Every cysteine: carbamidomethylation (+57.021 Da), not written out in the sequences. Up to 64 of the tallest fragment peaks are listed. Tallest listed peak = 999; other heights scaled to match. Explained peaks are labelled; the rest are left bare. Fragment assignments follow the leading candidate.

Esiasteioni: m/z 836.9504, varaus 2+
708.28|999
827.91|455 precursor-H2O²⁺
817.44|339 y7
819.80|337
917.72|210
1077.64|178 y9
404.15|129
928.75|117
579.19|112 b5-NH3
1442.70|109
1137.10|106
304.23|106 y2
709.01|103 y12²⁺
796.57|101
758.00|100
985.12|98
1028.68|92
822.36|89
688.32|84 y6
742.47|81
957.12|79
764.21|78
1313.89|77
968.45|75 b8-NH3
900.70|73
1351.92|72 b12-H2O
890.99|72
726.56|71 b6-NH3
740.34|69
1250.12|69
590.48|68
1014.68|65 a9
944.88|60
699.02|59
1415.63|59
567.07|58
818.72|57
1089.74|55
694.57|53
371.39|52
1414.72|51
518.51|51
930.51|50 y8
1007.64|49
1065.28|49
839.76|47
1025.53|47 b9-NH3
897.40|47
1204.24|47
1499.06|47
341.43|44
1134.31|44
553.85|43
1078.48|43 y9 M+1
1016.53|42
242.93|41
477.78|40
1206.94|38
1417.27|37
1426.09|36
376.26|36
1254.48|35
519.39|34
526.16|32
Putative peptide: QQLLLM[+15.9949]LEGLVDER
Posterior probability: 99%
Modifications: oxidation on M6; Elemental formula: C72H125N19O24S; Share of listed intensity explained: 29%; Bond coverage: 6 of 13; From protein: Myomegalin (PDE4DIP, Q5VU43); Observed mass: 1671.886 Da

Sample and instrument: Sample origin: Homo sapiens. Sample conditions: strain: MCF-7; material: cells; extract: immunoprecipitate, in-gel trypsin digest. The protease here was trypsin. Low-resolution MS/MS; allow 0.5 m/z on fragment masses.